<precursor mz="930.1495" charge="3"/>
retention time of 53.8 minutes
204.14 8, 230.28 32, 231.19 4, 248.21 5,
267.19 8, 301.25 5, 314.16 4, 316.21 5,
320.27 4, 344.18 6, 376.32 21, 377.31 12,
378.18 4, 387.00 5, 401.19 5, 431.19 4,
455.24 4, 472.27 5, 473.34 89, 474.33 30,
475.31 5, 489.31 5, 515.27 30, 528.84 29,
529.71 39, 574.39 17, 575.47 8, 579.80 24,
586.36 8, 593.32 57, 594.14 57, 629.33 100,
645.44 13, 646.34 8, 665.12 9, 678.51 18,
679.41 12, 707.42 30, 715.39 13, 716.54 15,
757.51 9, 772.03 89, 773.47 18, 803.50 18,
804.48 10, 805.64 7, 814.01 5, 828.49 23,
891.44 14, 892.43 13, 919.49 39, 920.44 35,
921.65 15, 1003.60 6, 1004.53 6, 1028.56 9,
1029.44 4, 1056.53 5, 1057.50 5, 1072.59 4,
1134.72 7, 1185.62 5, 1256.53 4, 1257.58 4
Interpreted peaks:
376.32: y1 +K[+229.1629]
473.34: y2 +P
574.39: y3 +T
645.44: y4 +A
716.54: y5 +A
803.50: y6 +S
1003.60: y8 +SL
1134.72: y9 +M
773.47: y20+++
344.18: b1 +[+229.1629]-N
401.19: b2 +G
472.27: b3 +A
586.36: b4 +N
715.39: b5 +E
919.49: b7 +GF
1056.53: b8 +H
528.84: b8++
593.32: b9++ +E
1256.53: b10 +A
678.51: b11++ +V
1072.59: b19++
455.24: b3-NH3
316.21: a1
891.44: a7
474.33: y2 isotope
575.47: y3 isotope
646.34: y4 isotope
804.48: y6 isotope
1257.58: b10 isotope
Potential peptides:
- [+229.1629]-NGANEGFHEAVGEIMSLSAATPK[+229.1629] - very high
Intensity explained: 43%
Backbone bonds with an ion: 18 of 22
Protein match: Angiotensin-converting enzyme 2 (Ace2, Q8R0I0)
Observed mass: 2787.427 Da
Order taken from the database: G6-F7, G12-I14, S16-L17

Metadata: Organism: Mus musculus. Cleavage enzyme: trypsin. MS used: Orbitrap Eclipse. Expect fragment mass errors of up to 0.5 m/z.